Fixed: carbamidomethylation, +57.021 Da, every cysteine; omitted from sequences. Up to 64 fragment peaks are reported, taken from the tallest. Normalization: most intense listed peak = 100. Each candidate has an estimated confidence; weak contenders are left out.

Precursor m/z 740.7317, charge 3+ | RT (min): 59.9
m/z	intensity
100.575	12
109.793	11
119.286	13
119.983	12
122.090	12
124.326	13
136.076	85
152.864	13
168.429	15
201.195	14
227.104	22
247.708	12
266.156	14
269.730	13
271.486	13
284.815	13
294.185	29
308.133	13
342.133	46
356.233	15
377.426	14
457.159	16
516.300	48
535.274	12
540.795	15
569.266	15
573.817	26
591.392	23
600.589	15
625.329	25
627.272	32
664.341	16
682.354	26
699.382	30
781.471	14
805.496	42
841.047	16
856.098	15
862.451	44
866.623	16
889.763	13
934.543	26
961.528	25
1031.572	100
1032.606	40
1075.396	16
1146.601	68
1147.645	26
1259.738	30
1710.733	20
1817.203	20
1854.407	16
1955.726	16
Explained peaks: y2 +FK at 294.185, y5 +ALL at 591.392, y7 +DV at 805.496, y8 +E at 934.543, y9 +P at 1031.572, y9²⁺ at 516.300, y10 +D at 1146.601, y10²⁺ at 573.817, b7 at 699.382, b8 +Y at 862.451, b9 +V at 961.528, b7-NH3 at 682.354, int(DPE) at 342.133, int(PEDVAL) at 625.329, imm(Y) at 136.076
Possible peptides:
1. LGNVESVYVIDPEDVALLFK: 0.90
Modified residues: none | Chemical formula: C103H162N22O32 | Calculated mass: 2219.1726 Da | Precursor mass error: +0.3 ppm | Intensity explained: 51% | Taxon: Homo sapiens | Order taken from the database: L1-V7, D14-V15, A16-L18, F19-K20

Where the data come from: Sample organism: Homo sapiens. Enzyme: trypsin. Method used for fragmentation: HCD.